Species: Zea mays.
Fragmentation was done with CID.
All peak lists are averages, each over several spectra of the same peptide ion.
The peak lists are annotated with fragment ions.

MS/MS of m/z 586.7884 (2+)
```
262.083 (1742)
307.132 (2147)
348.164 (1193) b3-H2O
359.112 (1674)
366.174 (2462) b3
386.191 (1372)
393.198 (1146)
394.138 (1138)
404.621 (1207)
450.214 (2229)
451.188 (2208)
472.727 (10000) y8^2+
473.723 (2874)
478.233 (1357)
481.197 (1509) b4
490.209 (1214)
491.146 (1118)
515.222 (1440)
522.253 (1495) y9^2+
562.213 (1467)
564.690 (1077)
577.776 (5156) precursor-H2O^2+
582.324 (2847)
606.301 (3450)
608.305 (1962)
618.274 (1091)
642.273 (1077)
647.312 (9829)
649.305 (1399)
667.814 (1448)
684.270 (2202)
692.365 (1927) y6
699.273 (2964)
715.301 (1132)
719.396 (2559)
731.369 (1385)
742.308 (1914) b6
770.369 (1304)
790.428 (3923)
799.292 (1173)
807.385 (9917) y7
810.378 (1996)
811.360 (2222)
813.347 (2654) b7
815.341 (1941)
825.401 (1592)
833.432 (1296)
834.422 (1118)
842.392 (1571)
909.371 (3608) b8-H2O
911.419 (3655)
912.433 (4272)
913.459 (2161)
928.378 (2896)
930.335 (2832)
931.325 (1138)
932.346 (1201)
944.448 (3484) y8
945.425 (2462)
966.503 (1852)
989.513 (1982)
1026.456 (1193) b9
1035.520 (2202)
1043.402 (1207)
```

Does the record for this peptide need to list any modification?
No reportable modification.

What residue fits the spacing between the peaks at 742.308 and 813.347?
Observed difference: 71.039. Matching residue: alanine (A). Residue mass: 71.037.

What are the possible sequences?
EVHDFNANVK - near certain

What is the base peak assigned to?
The signal at m/z 472.727 is annotated y8^2+: the last 8 residues (HDFNANVK), charge 2+.

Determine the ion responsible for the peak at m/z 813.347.
The signal at m/z 813.347 is annotated b7: the first 7 residues (EVHDFNA), charge 1+.

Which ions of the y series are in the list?
y6, y7, y8 and y9.